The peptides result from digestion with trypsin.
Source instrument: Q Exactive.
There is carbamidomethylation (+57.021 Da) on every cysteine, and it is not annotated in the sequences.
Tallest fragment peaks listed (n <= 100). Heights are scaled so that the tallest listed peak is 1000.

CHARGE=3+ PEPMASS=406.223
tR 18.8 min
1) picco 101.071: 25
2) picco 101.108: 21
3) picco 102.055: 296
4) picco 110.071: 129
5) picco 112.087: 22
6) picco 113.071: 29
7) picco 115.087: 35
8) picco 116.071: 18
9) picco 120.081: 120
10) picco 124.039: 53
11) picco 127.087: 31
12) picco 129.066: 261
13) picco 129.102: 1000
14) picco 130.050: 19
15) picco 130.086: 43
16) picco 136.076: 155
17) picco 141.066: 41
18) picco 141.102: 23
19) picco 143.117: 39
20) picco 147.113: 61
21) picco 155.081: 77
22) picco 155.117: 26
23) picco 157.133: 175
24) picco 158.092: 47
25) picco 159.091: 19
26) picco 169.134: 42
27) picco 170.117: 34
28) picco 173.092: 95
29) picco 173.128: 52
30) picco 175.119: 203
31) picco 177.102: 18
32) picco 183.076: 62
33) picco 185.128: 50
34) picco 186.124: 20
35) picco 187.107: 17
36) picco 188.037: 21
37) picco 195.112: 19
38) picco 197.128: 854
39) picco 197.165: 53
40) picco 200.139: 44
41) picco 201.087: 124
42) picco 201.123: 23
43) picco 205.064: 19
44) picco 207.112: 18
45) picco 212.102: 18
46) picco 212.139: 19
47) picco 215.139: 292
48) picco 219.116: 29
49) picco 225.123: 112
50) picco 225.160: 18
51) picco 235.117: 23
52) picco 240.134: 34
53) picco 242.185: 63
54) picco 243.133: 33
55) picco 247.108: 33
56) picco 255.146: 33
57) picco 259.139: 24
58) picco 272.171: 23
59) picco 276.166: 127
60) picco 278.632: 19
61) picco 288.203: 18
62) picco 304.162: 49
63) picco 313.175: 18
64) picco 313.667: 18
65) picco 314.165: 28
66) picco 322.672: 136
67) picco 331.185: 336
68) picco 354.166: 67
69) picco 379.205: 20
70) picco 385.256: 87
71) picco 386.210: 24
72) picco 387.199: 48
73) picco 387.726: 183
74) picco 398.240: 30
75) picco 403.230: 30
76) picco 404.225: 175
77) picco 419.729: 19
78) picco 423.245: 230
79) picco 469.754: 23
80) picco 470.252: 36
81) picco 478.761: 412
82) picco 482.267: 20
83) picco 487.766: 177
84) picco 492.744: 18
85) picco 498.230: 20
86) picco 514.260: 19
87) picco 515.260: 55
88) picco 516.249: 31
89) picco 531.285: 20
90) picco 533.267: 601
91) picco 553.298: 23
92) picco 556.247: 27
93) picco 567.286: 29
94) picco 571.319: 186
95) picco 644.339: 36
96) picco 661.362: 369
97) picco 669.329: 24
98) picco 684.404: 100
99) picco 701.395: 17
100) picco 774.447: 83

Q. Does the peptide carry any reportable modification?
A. The answer is no.

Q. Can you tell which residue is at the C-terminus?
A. R, that is, arginine.

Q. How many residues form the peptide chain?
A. It contains 10 residues.

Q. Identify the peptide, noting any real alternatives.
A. EIEALKEQTR
Posterior probability: 0.99
Alternative assignments: none

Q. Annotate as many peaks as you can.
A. 101.071: Imm-Q; 101.108: Imm-K; 102.055: a1; 112.087: Imm-R-NH3; 157.133: AL-CO internal; 158.092: y1-NH3; 173.092: EA-CO internal; 175.119: y1; 183.076: EA-H2O internal; 185.128: AL internal; 201.087: EA internal; 215.139: a2; 225.123: b2-H2O; 242.185: LK internal; 243.133: b2; 259.139: y2-NH3; 276.166: y2; 322.672: y5-NH3²⁺; 331.185: y5²⁺; 354.166: b3-H2O; 386.210: y3-H2O; 387.199: y3-NH3; 387.726: y6²⁺; 404.225: y3; 423.245: y7²⁺; 478.761: y8-H2O²⁺; 487.766: y8²⁺; 515.260: y4-H2O; 533.267: y4; 644.339: y5-NH3; 661.362: y5; 774.447: y6

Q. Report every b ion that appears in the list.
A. b2.

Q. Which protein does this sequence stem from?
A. 5-epi-aristolochene synthase (EAS3, Q40577, Nicotiana tabacum), residues 45 to 54 (shared; other genes: 14).